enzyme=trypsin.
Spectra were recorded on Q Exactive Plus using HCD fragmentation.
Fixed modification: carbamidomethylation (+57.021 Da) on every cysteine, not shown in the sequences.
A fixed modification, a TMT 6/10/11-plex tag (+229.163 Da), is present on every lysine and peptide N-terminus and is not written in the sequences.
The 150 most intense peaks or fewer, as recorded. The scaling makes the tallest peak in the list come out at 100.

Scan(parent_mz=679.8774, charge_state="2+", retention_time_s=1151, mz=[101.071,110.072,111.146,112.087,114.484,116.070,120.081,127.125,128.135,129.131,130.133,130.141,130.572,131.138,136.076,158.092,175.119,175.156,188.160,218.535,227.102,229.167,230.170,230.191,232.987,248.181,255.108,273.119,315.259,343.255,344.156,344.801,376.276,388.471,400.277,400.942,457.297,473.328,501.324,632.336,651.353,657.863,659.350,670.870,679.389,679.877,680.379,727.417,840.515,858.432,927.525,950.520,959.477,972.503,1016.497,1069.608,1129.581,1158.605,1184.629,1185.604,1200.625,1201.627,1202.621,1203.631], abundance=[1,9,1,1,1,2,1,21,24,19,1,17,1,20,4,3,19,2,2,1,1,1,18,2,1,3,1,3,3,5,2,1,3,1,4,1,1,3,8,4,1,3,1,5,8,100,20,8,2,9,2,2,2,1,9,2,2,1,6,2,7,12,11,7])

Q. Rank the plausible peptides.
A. LGTPELSAADR
Match probability: 99%

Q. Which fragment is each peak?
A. y1 175.119 | y6 632.336 | y8 858.432 | y9 959.477 | y10 1016.497 | b1 343.255 | b2 400.277 | b3 501.324 | b5 727.417 | b7 927.525 | b9 1069.608 | b10 1184.629 | y1-NH3 158.092 | y2-NH3 273.119 | y3-NH3 344.156 | a1 315.259 | a3 473.328 | parent-H2O(2+) 670.870 | parent(2+) 679.877 | int(PE) 227.102 | imm. R-NH3 112.087 | tag ion 230.170 | reporter ion 127.125 | reporter ion 128.135 | reporter ion 129.131 | reporter ion 130.133 | reporter ion 130.141 | reporter ion 131.138 | parent(2+) 13C 680.379

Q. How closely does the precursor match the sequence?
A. Referenced to the computed m/z of 679.8775, the error is -0.1 ppm.

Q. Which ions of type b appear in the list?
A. b1, b2, b3, b5, b7, b9 and b10.

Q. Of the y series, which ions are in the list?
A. y1, y6, y8, y9 and y10.

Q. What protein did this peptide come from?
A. Acetyl-CoA carboxylase (ACAC, P11029), residues 2128 to 2138 (other genes whose proteins hold it: 1).